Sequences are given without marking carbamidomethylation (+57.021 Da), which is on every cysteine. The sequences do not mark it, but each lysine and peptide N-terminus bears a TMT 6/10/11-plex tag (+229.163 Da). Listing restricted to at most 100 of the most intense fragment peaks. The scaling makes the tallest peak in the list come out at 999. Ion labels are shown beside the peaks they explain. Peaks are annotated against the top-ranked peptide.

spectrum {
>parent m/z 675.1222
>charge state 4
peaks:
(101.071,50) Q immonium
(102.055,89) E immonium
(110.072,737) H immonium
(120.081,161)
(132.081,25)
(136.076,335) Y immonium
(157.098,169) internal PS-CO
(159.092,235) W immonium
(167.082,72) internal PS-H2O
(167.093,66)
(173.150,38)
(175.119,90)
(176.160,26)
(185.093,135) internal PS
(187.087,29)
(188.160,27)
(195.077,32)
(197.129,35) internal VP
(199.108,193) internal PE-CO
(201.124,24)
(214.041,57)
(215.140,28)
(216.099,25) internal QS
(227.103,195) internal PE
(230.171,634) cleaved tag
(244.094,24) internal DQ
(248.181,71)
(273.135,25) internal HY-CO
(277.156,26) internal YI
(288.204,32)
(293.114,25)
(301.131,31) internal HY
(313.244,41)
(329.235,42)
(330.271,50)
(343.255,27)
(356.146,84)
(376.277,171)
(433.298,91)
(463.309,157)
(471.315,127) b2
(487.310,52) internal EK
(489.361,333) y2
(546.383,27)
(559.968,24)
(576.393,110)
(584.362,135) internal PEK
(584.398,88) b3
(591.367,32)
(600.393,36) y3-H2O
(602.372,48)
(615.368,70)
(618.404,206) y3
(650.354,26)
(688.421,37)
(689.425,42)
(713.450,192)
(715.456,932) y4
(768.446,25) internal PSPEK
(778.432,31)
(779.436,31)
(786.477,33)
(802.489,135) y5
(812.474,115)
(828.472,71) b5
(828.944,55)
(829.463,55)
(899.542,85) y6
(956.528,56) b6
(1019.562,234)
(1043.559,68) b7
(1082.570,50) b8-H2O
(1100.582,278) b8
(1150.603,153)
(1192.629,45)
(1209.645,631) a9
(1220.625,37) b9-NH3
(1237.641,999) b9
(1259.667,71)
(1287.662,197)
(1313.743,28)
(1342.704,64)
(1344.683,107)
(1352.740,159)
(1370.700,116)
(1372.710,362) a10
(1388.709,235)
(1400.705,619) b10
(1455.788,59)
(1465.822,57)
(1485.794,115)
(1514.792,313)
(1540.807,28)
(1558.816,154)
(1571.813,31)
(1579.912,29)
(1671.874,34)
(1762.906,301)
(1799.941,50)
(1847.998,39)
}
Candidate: QIIEDQSGHYIWVPSPEKL
Confidence: 99%
PTMs: only the fixed ones
Molecular formula: C119[13C]8H195N27[15N]2O35
Precursor mass error: +0.6 ppm
Share of listed intensity explained: 63%
Cleavages seen: 13 of 18
Source protein: Disks large homolog 3 (DLG3, Q92796)
Organism: Homo sapiens

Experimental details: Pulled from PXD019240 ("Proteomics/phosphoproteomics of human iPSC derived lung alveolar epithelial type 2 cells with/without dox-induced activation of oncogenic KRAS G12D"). The material is from Homo sapiens. Conditions of this sample: strain: iPSC line with NKX2-1 GFP and SFTPC tdTomato reporters; material: iPSC-derived alveolar epithelial type 2 cells; genotype: doxycycline-inducible KRAS G12D in AAVS1; extract: whole proteome; tmt mix: doxycycline vs vehicle. Protein digestion was performed with trypsin. Which instrument? Q Exactive HF-X. Charge deconvolution was applied to those fragments whose charge was readable.